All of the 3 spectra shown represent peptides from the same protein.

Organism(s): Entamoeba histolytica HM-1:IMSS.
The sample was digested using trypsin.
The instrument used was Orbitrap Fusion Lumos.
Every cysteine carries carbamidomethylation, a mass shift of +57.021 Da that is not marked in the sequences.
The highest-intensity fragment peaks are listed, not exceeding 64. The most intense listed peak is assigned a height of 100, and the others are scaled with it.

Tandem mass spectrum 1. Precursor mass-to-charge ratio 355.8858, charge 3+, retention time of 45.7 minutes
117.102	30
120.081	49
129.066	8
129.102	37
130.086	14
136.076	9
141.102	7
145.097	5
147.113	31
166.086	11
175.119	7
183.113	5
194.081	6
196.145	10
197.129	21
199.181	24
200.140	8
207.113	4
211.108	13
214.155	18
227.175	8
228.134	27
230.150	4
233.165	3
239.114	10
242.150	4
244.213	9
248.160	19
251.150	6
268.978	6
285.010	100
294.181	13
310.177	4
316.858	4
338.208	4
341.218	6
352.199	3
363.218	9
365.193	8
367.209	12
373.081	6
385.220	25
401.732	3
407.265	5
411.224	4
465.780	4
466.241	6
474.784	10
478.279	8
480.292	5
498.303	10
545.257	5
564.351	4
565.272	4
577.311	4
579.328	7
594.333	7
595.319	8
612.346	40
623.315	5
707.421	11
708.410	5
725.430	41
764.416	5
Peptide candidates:
1. VQILNIHTK 0.99
Explained peaks:
147.113,y1
248.160,y2
385.220,y3
498.303,y4
612.346,y5
725.430,y6
363.218,y6²⁺
228.134,b2
341.218,b3
129.102,y1-H2O
130.086,y1-NH3
230.150,y2-H2O
367.209,y3-H2O
480.292,y4-H2O
594.333,y5-H2O
595.319,y5-NH3
707.421,y6-H2O
708.410,y6-NH3
474.784,y8-H2O²⁺
211.108,b2-NH3
200.140,a2
352.199,int IHT
365.193,int NIH
466.241,int NIHT
478.279,int LNIH

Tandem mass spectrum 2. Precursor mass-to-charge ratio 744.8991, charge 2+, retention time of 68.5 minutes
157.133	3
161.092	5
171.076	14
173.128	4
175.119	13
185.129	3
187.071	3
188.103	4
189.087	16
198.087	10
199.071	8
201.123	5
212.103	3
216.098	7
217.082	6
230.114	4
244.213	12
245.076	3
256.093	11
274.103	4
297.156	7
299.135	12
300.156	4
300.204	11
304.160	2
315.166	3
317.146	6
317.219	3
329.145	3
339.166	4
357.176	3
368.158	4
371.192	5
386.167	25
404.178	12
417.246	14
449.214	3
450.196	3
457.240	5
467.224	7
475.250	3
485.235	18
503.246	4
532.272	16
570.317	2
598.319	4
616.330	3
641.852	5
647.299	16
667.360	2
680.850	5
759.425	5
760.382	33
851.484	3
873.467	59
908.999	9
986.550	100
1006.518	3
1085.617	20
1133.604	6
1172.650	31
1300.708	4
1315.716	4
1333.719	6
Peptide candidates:
1. STQSVIIIDDLER 0.99
Explained peaks:
175.119,y1
304.160,y2
417.246,y3
532.272,y4
647.299,y5
760.382,y6
873.467,y7
986.550,y8
1085.617,y9
1172.650,y10
1300.708,y11
189.087,b2
317.146,b3
404.178,b4
503.246,b5
616.330,b6
641.852,y11-H2O²⁺
171.076,b2-H2O
299.135,b3-H2O
386.167,b4-H2O
485.235,b5-H2O
598.319,b6-H2O
161.092,a2
475.250,a5
188.103,int QS-CO
198.087,int QS-H2O
212.103,int TQ-H2O
216.098,int QS
230.114,int TQ
297.156,int QSV-H2O
315.166,int QSV

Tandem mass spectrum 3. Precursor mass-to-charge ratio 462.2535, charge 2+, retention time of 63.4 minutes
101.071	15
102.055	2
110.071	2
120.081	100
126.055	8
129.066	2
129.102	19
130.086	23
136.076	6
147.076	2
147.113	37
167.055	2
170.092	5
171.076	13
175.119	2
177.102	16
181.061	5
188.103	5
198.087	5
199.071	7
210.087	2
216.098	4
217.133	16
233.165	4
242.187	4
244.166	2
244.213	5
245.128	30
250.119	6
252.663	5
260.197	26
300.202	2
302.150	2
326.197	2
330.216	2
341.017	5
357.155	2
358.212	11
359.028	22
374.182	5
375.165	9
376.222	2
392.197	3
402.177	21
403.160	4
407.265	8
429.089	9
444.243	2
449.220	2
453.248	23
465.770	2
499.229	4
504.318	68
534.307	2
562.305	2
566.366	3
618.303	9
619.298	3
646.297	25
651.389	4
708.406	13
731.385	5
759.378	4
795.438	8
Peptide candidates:
1. QSGFPFIK 0.99
Explained peaks:
147.113,y1
260.197,y2
407.265,y3
504.318,y4
252.663,y4²⁺
651.389,y5
326.197,y5²⁺
708.406,y6
795.438,y7
216.098,b2
129.102,y1-H2O
130.086,y1-NH3
242.187,y2-H2O
198.087,b2-H2O
199.071,b2-NH3
402.177,b4-H2O
403.160,b4-NH3
499.229,b5-H2O
646.297,b6-H2O
759.378,b7-H2O
101.071,a1
188.103,a2
453.248,prec-H2O²⁺
217.133,int FP-CO
245.128,int FP
302.150,int GFP
358.212,int PFI
392.197,int FPF
449.220,int GFPF
120.081,imm. F

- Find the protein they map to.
  Vesicle-fusing ATPase (EHI_004640, C4LYS4).

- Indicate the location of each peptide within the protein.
  VQILNIHTK (393-401), QSGFPFIK (543-550), STQSVIIIDDLER (579-591).

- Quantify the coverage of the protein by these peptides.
  Coverage: 30 of 736 residues, 4%.